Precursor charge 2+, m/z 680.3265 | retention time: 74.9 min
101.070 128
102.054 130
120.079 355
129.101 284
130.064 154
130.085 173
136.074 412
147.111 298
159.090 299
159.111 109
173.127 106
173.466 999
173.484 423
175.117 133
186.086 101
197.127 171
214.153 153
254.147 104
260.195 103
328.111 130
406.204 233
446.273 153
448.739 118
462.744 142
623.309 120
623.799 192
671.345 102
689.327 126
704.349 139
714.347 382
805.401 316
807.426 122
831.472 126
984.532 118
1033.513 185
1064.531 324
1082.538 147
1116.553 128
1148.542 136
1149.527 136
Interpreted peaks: 147.111 y1; 260.195 y2; 446.273 y3; 704.349 y5; 805.401 y6; 1033.513 y8; 1148.542 y9; 129.101 y1-H2O; 130.085 y1-NH3; 328.111 internal-PDD; 102.054 immonium E; 159.090 immonium W
Possible sequences:
* NPDDLTEEWLK (0.99)
Theoretical neutral mass: 1358.6354 Da | Matched intensity: 29% | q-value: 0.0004 | Observed mass: 1358.638 Da | Residues whose order the peaks leave open: N1-P2, D4-L5

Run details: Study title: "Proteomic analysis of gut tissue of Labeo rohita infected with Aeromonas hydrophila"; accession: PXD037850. The material is from Labeo rohita. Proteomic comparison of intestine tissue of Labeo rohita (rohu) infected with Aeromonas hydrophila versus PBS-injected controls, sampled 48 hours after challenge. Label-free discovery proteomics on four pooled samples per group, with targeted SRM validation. Conditions of this sample: material: intestine tissue; treatment: vehicle (PBS injection); time: 48 hours post infection. The digesting enzyme was trypsin. MS/MS on Orbitrap Fusion, fragmentation by HCD.